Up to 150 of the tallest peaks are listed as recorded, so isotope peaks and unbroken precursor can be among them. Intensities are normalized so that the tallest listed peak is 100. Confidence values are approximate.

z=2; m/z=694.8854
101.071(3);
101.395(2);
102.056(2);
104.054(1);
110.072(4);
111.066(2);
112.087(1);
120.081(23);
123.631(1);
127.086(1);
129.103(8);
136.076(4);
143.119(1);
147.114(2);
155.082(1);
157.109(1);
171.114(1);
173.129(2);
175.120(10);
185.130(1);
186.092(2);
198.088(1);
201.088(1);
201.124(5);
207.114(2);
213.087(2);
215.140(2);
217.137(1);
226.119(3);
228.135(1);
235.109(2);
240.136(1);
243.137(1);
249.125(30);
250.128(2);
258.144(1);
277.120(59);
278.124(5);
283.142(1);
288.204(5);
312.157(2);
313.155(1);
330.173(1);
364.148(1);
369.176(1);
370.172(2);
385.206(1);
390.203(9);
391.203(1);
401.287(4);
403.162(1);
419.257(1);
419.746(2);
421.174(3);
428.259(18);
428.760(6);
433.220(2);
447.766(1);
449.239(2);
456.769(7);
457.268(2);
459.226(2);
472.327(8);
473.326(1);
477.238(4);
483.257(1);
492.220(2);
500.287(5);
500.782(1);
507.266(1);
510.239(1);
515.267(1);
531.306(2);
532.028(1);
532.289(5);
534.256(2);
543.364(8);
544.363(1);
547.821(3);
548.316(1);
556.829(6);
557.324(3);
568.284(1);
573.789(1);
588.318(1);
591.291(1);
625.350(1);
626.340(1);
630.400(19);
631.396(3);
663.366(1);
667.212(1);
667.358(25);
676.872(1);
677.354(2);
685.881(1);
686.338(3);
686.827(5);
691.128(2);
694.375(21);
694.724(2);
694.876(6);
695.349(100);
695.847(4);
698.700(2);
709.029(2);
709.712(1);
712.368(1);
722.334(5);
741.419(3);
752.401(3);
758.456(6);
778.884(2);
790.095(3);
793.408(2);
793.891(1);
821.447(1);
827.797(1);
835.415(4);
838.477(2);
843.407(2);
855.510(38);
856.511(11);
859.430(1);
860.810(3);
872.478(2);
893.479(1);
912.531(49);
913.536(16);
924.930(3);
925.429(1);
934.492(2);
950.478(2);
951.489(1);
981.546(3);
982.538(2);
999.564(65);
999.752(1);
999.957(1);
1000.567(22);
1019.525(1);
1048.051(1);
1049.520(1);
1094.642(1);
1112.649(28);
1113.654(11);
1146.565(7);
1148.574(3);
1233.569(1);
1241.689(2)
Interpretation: FELSGPQSAAIIR
Confidence: 0.99
Modified residues: none; Formula: C62H101N17O19; Theoretical neutral mass: 1387.7460 Da; Error: +7.4 ppm; Bonds covered: 12 of 12; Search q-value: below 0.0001; Protein: Beta sliding clamp (DEACI_0452, A0A8S0VVM9); Protein positions: 339-351; Organism: Acididesulfobacillus acetoxydans; Measured neutral mass: 1387.756 Da
Peaks accounted for: Q immonium at 101.071, E immonium at 102.056, R-NH3 immonium at 112.087, F immonium at 120.081, int(GP-CO) at 127.086, int(GP) at 155.082, y1-H2O at 157.109, int(LS-CO) at 173.129, y1 at 175.120, int(AI) at 185.130, int(LS) at 201.124, int(EL-CO) at 215.140, int(PQ) at 226.119, int(LSG-H2O) at 240.136, int(EL) at 243.137, a2 at 249.125, a2 13C at 250.128, int(LSG) at 258.144, b2 at 277.120, b2 13C at 278.124, int(GPQ) at 283.142, y2 at 288.204, int(SGPQ) at 370.172, b3 at 390.203, y3 at 401.287, y8-H2O^2 at 419.257, y8-NH3^2 at 419.746, y8^2 at 428.259, y8^2 13C at 428.760, y9-H2O^2 at 447.766, a4 at 449.239, y9^2 at 456.769, y9^2 13C at 457.268, b4-H2O at 459.226, y4 at 472.327, y4 13C at 473.326, b4 at 477.238, y10^2 at 500.287, b5 at 534.256, y5 at 543.364, y5 13C at 544.363, y11-H2O^2 at 547.821, y11^2 at 556.829, y6 at 630.400, prec-H2O^2 at 685.881, y7 at 758.456, y8-NH3 at 838.477, y8 at 855.510, y8 13C at 856.511, y9 at 912.531, y9 13C at 913.536, y10-H2O at 981.546, y10 at 999.564, y10 13C at 1000.567, y11-H2O at 1094.642, y11 at 1112.649, y11 13C at 1113.654, y12 at 1241.689

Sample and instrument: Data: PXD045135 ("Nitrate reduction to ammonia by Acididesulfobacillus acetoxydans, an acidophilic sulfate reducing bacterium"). The sample was sourced from Acididesulfobacillus acetoxydans. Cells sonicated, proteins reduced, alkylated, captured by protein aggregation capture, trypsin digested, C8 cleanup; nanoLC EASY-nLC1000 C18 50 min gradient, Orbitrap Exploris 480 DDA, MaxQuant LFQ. Conditions of this sample: strain: DSM 29876; material: cells; medium: anoxic basal medium with glycerol and yeast extract; time: mid-exponential phase; treatment: nitrate as electron acceptor (20 mM nitrate). Proteins were subjected to digestion with trypsin. Instrument and fragmentation method: Orbitrap Exploris 480, HCD.